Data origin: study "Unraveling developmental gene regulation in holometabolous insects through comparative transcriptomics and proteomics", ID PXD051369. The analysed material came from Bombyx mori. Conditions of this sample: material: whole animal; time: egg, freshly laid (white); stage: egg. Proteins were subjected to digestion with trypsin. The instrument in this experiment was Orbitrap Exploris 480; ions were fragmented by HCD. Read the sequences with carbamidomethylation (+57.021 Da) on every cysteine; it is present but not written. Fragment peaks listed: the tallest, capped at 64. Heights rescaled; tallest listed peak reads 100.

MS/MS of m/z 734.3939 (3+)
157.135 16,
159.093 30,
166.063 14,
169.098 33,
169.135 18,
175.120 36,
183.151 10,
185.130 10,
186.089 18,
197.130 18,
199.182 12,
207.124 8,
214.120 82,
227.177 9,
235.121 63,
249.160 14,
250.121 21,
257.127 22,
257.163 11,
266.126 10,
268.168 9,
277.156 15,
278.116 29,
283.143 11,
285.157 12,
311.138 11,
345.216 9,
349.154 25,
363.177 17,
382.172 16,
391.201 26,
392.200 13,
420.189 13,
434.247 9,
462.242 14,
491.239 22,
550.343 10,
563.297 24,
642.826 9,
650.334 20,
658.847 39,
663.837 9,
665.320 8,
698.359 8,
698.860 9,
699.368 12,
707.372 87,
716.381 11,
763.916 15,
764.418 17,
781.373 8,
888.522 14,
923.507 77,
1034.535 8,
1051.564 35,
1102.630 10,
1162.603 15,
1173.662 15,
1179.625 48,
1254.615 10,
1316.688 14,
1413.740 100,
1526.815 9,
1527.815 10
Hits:
1) AAAANYIIPHQQPFEVLYR (confidence 99%)
PTMs: none
Calculated monoisotopic mass: 2200.1429 Da
Precursor error: +7.7 ppm
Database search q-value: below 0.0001
From protein: Dynamin-type G domain-containing protein (101737843, A0A8R2HSM9)
Position in protein: 516-534
Species: Bombyx mori
Precursor neutral mass: 2200.160 Da
Annotated peaks:
175.120 y1+
186.089 internal AN
199.182 internal II-CO
207.124 internal PH-CO
214.120 b3+
227.177 internal II
235.121 internal PH
249.160 internal YI-CO
250.121 internal NY-CO
257.127 internal QQ
257.163 a4+
266.126 internal HQ
277.156 internal YI
278.116 internal NY
285.157 b4+
349.154 internal ANY
382.172 b5-NH3+
391.201 internal NYI
420.189 internal AANY
434.247 y3-NH3+
462.242 internal ANYI
491.239 internal PHQQ
550.343 y4+
650.334 y10-NH3++
658.847 y10++
698.860 y11-NH3++
699.368 y11-NH3++ isotope
707.372 y11++
763.916 y12++
764.418 y12++ isotope
923.507 y7+
1034.535 y8-NH3+
1051.564 y8+
1162.603 y9-NH3+
1179.625 y9+
1316.688 y10+
1413.740 y11+
1526.815 y12+
1527.815 y12+ isotope